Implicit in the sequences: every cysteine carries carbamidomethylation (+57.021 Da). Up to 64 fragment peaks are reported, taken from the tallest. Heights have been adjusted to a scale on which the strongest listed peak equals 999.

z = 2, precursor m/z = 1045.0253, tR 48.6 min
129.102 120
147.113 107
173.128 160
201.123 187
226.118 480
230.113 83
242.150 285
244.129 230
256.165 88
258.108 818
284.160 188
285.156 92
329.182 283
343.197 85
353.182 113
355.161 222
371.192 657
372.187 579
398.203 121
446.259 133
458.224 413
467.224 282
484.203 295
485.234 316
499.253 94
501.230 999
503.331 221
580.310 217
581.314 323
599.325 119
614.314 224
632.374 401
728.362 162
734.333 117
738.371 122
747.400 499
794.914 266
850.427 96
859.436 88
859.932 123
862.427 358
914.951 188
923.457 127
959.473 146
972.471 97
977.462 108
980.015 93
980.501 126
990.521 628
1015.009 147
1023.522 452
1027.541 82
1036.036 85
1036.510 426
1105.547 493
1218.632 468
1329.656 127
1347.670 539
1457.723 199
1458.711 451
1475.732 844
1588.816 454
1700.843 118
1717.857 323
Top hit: [Carbamyl]-SIQEIQELDKDDESLRK, probability 99%
Formula: C86H145N25O35
Theoretical neutral mass: 2088.0335 Da
Matched intensity: 76%
Bonds covered: 13 of 16
Protein's organism: Homo sapiens
Neutral mass: 2088.036 Da
Order taken from the database: S1-I2, S14-R16
Labelled peaks:
m/z 129.102: y1-H2O
m/z 147.113: y1
m/z 173.128: int SL-CO
m/z 201.123: int SL
m/z 226.118: b2-H2O
m/z 230.113: int QE-CO
m/z 242.150: int IQ
m/z 244.129: b2
m/z 258.108: int QE
m/z 353.182: int IQE-H2O
m/z 355.161: b3-NH3
m/z 371.192: int IQE
m/z 372.187: b3
m/z 484.203: b4-NH3
m/z 499.253: int QEIQ
m/z 501.230: b4
m/z 503.331: y4
m/z 614.314: b5
m/z 632.374: y5
m/z 738.371: y12 2+
m/z 747.400: y6
m/z 794.914: y13 2+
m/z 850.427: y14-H2O 2+
m/z 859.436: y14 2+
m/z 859.932: y14 2+ iso1
m/z 862.427: y7
m/z 914.951: y15-NH3 2+
m/z 923.457: y15 2+
m/z 990.521: y8
m/z 1036.510: precursor-NH3 2+
m/z 1105.547: y9
m/z 1218.632: y10
m/z 1329.656: y11-H2O
m/z 1347.670: y11
m/z 1457.723: y12-H2O
m/z 1458.711: y12-NH3
m/z 1475.732: y12
m/z 1588.816: y13
m/z 1700.843: y14-NH3
m/z 1717.857: y14

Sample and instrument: Sampled organism(s): Homo sapiens. The sample: clinical group: histologically normal; time: adult; material: monocytes; extract: basic reversed-phase peptide fractionation; method: basic reversed-phase fractionation, LTQ Orbitrap Elite; fraction: 16. Digestion was done with trypsin. The spectra were recorded with HCD fragmentation.